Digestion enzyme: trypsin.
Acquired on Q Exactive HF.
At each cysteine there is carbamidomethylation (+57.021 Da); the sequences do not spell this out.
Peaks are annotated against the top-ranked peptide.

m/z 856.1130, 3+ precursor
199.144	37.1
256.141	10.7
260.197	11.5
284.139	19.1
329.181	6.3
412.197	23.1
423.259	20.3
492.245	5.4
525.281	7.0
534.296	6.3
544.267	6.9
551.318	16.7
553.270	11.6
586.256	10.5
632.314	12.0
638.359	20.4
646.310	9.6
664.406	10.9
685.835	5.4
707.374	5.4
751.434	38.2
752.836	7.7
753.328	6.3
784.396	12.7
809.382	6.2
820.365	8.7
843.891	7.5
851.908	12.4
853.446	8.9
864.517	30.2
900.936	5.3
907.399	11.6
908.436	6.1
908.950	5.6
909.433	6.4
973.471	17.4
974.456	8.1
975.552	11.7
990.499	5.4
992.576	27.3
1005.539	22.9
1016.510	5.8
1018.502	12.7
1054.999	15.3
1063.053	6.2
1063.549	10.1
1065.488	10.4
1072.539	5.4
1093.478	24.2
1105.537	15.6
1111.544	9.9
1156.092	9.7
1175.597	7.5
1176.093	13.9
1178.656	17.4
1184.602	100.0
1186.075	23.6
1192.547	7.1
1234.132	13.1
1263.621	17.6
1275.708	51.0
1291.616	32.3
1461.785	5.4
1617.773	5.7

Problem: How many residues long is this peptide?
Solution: It has 22 residues.

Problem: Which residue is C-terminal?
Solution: Lysine, K.

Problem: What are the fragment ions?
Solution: 1184.602 is y20 2+, 1275.708 is y10, 751.434 is y6, 199.144 is b2, 1291.616 is b12, 864.517 is y7, 992.576 is y8, 412.197 is internal PWQ, 1005.539 is y16 2+, 638.359 is y10 2+, 423.259 is y3, 284.139 is internal WP, 1263.621 is a12, 1178.656 is y9, 551.318 is y4, 1105.537 is b11, 1176.093 is y20-NH3 2+, 1234.132 is y21 2+, 1018.502 is b10, 784.396 is b8, 851.908 is b15 2+, 975.552 is y8-NH3, 553.270 is b11 2+, 260.197 is y2, 664.406 is y5, 1063.549 is y17 2+ 13C, 1156.092 is y19 2+, 646.310 is b12 2+, 1175.597 is y20-H2O 2+, 525.281 is internal PWQI, 544.267 is b11-H2O 2+, 329.181 is internal QIS, 534.296 is y4-NH3, 1063.053 is y17 2+, 1461.785 is y11, 492.245 is internal SLQY, 1072.539 is b19 2+, 685.835 is b13-H2O 2+

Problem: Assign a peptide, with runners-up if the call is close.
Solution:
1. VVGGEDARPHSWPWQISLQYLK: 99%

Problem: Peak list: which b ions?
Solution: b2, b8, b10, b11, b12, b15 and b19.

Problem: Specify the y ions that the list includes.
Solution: y2, y3, y4, y5, y6, y7, y8, y9, y10, y11, y16, y17, y19, y20 and y21.